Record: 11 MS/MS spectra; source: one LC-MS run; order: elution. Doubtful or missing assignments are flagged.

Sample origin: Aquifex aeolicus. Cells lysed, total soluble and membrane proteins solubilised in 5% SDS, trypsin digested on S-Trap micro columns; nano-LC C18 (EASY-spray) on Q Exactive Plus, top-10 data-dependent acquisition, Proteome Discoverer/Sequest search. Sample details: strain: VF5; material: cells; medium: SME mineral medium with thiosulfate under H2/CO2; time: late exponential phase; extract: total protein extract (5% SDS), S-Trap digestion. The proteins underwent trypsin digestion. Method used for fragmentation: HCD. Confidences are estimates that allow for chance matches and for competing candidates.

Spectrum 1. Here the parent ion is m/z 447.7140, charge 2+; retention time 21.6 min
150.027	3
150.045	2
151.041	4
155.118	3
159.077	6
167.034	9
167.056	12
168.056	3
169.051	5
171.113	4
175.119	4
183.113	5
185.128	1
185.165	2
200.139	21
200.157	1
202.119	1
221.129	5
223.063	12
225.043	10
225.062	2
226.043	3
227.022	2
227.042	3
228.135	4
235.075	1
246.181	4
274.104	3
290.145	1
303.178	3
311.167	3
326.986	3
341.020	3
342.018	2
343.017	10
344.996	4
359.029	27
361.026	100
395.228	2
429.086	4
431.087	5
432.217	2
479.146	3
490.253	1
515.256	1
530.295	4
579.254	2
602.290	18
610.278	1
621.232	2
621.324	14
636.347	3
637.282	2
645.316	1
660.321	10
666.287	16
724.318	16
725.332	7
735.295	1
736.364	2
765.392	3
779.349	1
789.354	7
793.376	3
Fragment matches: 395.228: y3 | 621.324: y5 | 311.167: y5^2 | 736.364: y6 | 793.376: y7 | 159.077: b2 | 274.104: b3
First choice: TGDPETFK (40%); or other (60%)

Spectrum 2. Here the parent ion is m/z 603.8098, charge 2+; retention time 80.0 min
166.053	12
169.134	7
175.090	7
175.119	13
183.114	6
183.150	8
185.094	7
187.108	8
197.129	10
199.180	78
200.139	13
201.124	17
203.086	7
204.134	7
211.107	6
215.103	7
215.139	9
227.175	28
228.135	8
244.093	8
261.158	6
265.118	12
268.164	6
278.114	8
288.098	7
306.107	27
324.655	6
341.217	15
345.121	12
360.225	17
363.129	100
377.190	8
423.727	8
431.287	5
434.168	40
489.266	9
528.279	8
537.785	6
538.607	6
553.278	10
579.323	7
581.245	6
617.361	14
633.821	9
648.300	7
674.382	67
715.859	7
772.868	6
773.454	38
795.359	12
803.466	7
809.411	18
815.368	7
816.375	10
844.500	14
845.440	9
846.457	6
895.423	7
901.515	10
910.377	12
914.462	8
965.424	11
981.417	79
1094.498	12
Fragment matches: 360.225: y3 | 617.361: y6 | 674.382: y7 | 773.454: y8 | 844.500: y9 | 901.515: y10 | 306.107: b2 | 363.129: b3 | 434.168: b4 | 288.098: b2-H2O | 345.121: b3-H2O | 278.114: a2 | 228.135: GAV internal
First choice: (+27.99)-NYGAVGGTVNVK (90%)

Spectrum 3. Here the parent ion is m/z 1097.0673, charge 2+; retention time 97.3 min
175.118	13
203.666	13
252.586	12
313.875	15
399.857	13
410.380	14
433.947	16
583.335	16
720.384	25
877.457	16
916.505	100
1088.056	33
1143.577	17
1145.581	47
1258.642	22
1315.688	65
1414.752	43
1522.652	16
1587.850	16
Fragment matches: 175.118: y1 | 583.335: y5 | 720.384: y6 | 916.505: y8 | 1145.581: y11 | 1258.642: y12 | 1315.688: y13 | 1414.752: y14 | 877.457: b9 | 1143.577: b13-H2O | 1088.056: parent-NH3^2
First choice: YGLGQSTAVGIGGDPVHGLTHR at M+1 (90%)

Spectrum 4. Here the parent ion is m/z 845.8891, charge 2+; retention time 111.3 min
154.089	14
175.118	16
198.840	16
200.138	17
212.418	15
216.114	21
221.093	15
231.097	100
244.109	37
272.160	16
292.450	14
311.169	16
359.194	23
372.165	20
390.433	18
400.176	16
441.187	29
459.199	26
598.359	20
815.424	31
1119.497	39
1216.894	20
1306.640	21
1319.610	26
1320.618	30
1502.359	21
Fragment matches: 231.097: y2 | 359.194: y3 | 1119.497: y10 | 1319.610: y12 | 244.109: b2 | 372.165: b3 | 459.199: b4 | 441.187: b4-H2O | 216.114: a2 | 200.138: AK internal | 1320.618: y12 isotope
First choice: GWQSINESDMLAKPD (90%)

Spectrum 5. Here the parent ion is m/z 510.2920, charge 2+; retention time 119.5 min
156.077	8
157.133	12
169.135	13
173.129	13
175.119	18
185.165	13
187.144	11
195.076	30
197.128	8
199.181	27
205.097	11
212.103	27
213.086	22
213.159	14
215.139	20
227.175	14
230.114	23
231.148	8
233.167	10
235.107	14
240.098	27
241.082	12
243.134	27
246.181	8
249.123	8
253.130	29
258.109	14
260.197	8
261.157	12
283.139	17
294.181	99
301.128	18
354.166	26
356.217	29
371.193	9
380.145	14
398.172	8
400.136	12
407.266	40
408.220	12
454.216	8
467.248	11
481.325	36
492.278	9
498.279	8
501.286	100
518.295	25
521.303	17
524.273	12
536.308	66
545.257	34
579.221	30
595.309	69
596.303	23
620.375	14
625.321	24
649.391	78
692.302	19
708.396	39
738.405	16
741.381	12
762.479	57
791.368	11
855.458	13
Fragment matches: 408.220: y3 | 536.308: y4 | 649.391: y5 | 762.479: y6 | 258.109: b2 | 371.193: b3 | 243.134: y2-H2O | 518.295: y4-H2O | 240.098: b2-H2O | 241.082: b2-NH3 | 354.166: b3-NH3 | 467.248: b4-NH3 | 230.114: a2 | 501.286: parent-H2O^2
First choice: EQLIKFLE (95%)

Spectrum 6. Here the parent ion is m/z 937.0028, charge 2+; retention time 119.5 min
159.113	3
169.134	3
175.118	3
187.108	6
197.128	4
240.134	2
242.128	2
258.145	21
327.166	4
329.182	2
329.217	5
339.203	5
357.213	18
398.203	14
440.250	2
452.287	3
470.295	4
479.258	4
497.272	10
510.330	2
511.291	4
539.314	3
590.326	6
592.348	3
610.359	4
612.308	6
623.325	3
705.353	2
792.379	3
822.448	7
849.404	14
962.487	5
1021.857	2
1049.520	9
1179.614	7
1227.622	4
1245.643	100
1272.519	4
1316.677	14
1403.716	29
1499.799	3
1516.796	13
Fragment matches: 175.118: y1 | 590.326: y6 | 705.353: y7 | 792.379: y8 | 849.404: y9 | 962.487: y10 | 1049.520: y11 | 1245.643: y13 | 623.325: y13^2 | 1316.677: y14 | 1403.716: y15 | 1516.796: y16 | 187.108: b2 | 258.145: b3 | 357.213: b4 | 470.295: b5 | 1227.622: y13-H2O | 240.134: b3-H2O | 339.203: b4-H2O | 452.287: b5-H2O | 539.314: b6-H2O | 610.359: b7-H2O | 159.113: a2 | 329.217: a4 | 169.134: PV-CO internal | 197.128: PV internal
First choice: SVAVLSAPVSLGSDTGGSIR (99%)

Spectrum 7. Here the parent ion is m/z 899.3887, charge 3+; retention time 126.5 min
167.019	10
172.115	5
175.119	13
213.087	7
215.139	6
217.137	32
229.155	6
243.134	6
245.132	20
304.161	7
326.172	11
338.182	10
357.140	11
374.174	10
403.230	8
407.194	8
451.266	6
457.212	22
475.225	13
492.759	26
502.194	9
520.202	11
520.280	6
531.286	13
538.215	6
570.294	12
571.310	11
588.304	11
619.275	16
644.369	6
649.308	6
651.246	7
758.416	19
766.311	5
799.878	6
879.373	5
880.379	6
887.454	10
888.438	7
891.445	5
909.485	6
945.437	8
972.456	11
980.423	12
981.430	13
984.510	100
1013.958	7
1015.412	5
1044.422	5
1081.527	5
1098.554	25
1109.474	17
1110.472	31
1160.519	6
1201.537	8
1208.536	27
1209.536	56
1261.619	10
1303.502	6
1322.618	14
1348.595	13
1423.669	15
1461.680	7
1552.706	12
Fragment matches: 175.119: y1 | 304.161: y2 | 403.230: y3 | 531.286: y4 | 644.369: y5 | 758.416: y6 | 887.454: y7 | 984.510: y8 | 492.759: y8^2 | 1098.554: y9 | 1261.619: y10 | 1013.958: y17^2 | 538.215: b5 | 766.311: b7 | 1081.527: y9-NH3 | 357.140: b4-H2O | 520.202: b5-H2O | 651.246: b6-H2O | 407.194: SYGV internal | 619.275: PSYGVD internal
First choice: ESGTYMPSYGVDM(+15.99)YNPENIQVER at M+1 (90%)

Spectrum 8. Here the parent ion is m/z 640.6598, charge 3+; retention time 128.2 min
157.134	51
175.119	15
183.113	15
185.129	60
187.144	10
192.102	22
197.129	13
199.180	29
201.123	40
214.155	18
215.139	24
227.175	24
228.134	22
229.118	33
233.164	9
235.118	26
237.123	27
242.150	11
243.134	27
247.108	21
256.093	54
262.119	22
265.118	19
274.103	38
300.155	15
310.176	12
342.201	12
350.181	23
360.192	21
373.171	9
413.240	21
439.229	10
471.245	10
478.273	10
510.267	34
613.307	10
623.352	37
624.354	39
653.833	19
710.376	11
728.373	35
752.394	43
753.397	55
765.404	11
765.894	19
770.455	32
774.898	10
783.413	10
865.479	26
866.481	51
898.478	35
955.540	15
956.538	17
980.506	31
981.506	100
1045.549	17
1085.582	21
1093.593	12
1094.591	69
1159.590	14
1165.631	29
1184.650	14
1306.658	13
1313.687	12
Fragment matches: 350.181: y3 | 478.273: y4 | 728.373: y6 | 898.478: y8 | 1045.549: y9 | 1159.590: y10 | 1306.658: y11 | 653.833: y11^2 | 710.376: y12^2 | 274.103: b3 | 373.171: b4 | 235.118: y2-H2O | 765.404: y13-H2O^2 | 765.894: y13-NH3^2 | 256.093: b3-H2O
First choice: GSEVQIFNFGISYKPHP (99%)

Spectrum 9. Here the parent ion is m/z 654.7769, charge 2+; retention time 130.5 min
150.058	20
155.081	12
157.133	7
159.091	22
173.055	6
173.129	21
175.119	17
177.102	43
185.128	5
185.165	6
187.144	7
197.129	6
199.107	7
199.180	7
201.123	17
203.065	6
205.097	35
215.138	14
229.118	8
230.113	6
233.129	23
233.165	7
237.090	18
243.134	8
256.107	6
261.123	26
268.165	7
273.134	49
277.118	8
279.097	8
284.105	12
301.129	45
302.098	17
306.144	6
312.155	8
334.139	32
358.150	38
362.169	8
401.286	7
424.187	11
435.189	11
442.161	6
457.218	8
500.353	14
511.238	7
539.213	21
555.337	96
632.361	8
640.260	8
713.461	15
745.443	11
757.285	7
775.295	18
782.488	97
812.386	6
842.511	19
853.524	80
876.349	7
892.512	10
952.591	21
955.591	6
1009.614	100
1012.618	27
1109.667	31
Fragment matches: 150.058: y1 | 237.090: y2 | 775.295: y6 | 876.349: y7 | 205.097: b2 | 334.139: b3 | 757.285: y6-H2O | 177.102: a2 | 306.144: a3
First choice: GFEVTPYYDSM (85%); or other (15%)

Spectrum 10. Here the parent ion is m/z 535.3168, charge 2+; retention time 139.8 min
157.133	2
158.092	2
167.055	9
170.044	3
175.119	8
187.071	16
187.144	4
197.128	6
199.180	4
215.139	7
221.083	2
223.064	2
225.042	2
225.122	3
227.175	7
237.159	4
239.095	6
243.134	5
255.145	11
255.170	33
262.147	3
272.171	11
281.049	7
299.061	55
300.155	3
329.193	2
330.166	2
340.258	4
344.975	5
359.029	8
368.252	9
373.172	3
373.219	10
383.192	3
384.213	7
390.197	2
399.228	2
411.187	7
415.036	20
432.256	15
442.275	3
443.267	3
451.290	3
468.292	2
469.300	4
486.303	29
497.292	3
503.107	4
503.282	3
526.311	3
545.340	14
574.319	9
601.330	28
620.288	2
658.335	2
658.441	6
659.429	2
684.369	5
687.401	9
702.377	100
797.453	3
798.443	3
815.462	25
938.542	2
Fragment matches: 175.119: y1 | 272.171: y2 | 373.219: y3 | 486.303: y4 | 601.330: y5 | 702.377: y6 | 815.462: y7 | 255.170: b2 | 368.252: b3 | 469.300: b4 | 158.092: y1-NH3 | 255.145: y2-NH3 | 468.292: y4-H2O | 684.369: y6-H2O | 797.453: y7-H2O | 399.228: y7-H2O^2 | 237.159: b2-H2O | 451.290: b4-H2O | 227.175: a2 | 340.258: a3 | 526.311: parent-H2O^2 | 187.144: IT-CO internal | 197.128: IT-H2O internal | 215.139: IT internal | 330.166: ITD internal
First choice: (+27.99)-ILITDLTPR (85%); or other (15%)

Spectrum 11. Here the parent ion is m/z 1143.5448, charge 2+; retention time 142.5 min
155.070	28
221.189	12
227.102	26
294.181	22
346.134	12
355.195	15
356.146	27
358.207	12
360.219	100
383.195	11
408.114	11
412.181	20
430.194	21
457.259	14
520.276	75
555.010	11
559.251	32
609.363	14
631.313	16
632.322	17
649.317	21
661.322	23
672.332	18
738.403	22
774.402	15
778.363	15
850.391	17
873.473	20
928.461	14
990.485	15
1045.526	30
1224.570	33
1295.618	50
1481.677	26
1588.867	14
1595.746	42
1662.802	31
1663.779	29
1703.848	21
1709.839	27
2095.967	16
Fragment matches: 294.181: y2 | 520.276: y4 | 649.317: y5 | 778.363: y6 | 1224.570: y10 | 1295.618: y11 | 1481.677: y12 | 1595.746: y13 | 928.461: y15^2 | 430.194: b5 | 990.485: b9 | 631.313: y5-H2O | 2095.967: y18-NH3 | 412.181: b5-H2O | 559.251: b6-H2O | 672.332: b7-H2O | 227.102: EP internal | 356.146: EEP internal | 632.322: y5-H2O isotope
First choice: ATEGAFINWAFEVAEEPEFK at M+1 (90%)